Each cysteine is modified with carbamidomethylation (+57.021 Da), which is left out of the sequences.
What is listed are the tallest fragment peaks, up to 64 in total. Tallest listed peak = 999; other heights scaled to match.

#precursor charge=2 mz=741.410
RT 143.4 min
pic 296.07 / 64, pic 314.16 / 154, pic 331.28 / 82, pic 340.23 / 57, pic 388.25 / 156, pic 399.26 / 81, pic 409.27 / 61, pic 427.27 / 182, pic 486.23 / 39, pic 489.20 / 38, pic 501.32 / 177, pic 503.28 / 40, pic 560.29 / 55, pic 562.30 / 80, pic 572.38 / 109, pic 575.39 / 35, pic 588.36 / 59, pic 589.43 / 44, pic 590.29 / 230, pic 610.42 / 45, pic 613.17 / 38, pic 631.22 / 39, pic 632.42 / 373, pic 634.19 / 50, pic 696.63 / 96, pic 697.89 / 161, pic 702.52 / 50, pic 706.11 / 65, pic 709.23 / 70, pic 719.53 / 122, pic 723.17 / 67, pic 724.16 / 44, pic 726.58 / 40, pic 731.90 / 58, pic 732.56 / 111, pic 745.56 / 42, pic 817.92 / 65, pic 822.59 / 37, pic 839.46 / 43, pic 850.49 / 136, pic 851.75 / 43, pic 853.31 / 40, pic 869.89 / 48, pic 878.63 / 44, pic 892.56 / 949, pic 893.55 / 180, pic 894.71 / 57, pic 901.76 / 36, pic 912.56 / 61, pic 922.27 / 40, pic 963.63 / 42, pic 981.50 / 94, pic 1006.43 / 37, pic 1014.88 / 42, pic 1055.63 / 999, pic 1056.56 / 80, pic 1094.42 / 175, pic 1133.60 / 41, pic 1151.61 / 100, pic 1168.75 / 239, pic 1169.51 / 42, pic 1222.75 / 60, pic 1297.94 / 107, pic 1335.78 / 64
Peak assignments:
m/z 296.07: b3-H2O
m/z 314.16: b3
m/z 331.28: y3
m/z 388.25: y4
m/z 399.26: a4
m/z 409.27: b4-H2O
m/z 427.27: b4
m/z 501.32: y5
m/z 562.30: a5
m/z 572.38: b5-H2O
m/z 590.29: b5
m/z 632.42: y6
m/z 697.89: y12++
m/z 732.56: precursor-H2O++
m/z 745.56: y7
m/z 850.49: b7
m/z 892.56: y8
m/z 893.55: y8 13C
m/z 963.63: b8-H2O
m/z 981.50: b8
m/z 1055.63: y9
m/z 1056.56: y9 13C
m/z 1133.60: b10-H2O
m/z 1151.61: b10
m/z 1168.75: y10
m/z 1222.75: b11
m/z 1297.94: y11
m/z 1335.78: b12
Hits:
  SPELYFIMLGAIK - secure
Monoisotopic mass: 1480.8000 Da
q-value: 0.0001
Species: Bacillus subtilis
Residues the ladder does not order: none

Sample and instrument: Sample species: Bacillus subtilis subsp. subtilis str. 168. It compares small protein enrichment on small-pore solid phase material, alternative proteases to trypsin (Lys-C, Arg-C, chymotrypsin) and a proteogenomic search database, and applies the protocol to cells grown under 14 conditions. The sample: strain: 168 trp+; material: cells; extract: trypsin digest; method: LTQ Orbitrap Elite, CID. Digested with trypsin. Tandem mass spectra were obtained by CID. Fragment masses are of low resolution, good to about 0.5 m/z.